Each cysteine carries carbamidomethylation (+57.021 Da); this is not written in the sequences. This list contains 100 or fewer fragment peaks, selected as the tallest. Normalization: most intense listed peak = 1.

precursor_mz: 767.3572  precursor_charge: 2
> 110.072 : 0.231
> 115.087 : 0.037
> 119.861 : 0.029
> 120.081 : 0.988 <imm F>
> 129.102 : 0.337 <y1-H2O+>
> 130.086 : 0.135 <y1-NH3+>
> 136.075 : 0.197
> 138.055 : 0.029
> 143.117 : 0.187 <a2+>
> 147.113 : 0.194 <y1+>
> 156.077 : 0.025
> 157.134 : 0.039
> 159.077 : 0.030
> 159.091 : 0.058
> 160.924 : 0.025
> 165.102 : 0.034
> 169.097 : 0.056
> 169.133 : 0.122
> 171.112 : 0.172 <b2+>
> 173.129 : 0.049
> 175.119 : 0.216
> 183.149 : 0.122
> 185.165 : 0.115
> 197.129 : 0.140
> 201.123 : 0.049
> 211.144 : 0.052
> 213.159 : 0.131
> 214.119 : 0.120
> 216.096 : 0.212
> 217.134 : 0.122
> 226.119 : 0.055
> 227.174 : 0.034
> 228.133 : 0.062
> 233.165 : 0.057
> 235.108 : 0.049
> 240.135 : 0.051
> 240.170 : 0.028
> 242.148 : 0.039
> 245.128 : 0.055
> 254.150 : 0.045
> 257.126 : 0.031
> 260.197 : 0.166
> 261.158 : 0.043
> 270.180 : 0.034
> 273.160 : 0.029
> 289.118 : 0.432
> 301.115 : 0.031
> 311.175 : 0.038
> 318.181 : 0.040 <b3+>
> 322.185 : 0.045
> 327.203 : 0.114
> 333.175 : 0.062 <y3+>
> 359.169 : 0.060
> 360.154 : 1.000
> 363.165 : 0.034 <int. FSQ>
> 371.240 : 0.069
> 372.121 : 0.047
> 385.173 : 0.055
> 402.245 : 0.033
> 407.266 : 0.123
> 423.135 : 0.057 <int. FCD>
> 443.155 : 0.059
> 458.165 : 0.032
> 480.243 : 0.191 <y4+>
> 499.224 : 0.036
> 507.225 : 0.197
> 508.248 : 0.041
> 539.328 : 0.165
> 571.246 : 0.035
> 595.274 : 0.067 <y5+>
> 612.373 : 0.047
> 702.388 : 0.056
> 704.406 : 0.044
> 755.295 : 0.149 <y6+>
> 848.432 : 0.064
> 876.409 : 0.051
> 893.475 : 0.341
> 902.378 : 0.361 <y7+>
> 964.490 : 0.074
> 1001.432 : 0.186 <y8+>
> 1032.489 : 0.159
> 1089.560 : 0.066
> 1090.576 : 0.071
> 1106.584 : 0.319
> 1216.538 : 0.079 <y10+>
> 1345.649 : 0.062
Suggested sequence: GLFSQVFCDFGEK - 99%
Modifications: only the fixed ones
Formula: C70H100N16O21S
Calculated mass: 1532.6970 Da
Intensity explained: 32%
Bond coverage: 9 of 12
Taxon: Apis mellifera
Measured neutral mass: 1532.700 Da
Stretches of unproven order: G1-L2, S4-Q5, G11-E12

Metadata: The sample derives from Apis mellifera. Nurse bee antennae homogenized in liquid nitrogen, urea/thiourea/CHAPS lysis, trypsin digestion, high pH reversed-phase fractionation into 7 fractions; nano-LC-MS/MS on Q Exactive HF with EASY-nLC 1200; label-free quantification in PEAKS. Enzyme used for proteolysis: trypsin.